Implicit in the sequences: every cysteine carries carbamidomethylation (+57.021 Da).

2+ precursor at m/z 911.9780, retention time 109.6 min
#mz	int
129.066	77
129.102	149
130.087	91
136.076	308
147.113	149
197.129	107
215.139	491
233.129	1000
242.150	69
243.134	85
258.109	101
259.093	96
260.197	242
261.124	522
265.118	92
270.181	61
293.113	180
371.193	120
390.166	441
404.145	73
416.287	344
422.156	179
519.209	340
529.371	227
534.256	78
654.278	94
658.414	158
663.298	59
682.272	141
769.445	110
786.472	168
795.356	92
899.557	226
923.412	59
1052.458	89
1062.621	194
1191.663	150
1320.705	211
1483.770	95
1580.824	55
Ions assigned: 129.102 y1-H2O; 130.087 y1-NH3; 136.076 imm(Y); 147.113 y1; 215.139 a2; 233.129 int. PY-CO; 242.150 int. LQ; 243.134 b2; 258.109 int. QE; 259.093 int. EE; 260.197 y2; 261.124 int. PY; 265.118 int. YE-CO; 270.181 int. IGV; 293.113 int. YE; 371.193 int. LQE; 390.166 int. PYE; 404.145 int. YEE-H2O; 416.287 y4; 422.156 int. YEE; 519.209 int. PYEE; 529.371 y5; 534.256 int. EYLQ; 658.414 y6; 682.272 int. PYEEY; 769.445 y7-NH3; 786.472 y7; 795.356 int. PYEEYL; 899.557 y8; 1062.621 y9; 1191.663 y10; 1320.705 y11; 1483.770 y12; 1580.824 y13
Leading candidate: EIPYEEYLQEIGVLK - high
Modified residues: none
Error: +0.8 ppm
Matched intensity: 94%
Precursor neutral mass: 1821.941 Da
Order not fixed by the main ion series: E1-I2, G12-V13

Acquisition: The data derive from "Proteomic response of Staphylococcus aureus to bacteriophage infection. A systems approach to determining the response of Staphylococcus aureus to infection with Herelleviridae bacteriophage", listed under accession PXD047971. Taxonomy: Staphylococcus aureus. The sample: strain: SA191REV (sequence type 239); material: cells; medium: LB. Protease for the digest: trypsin. Spectra from Q Exactive HF.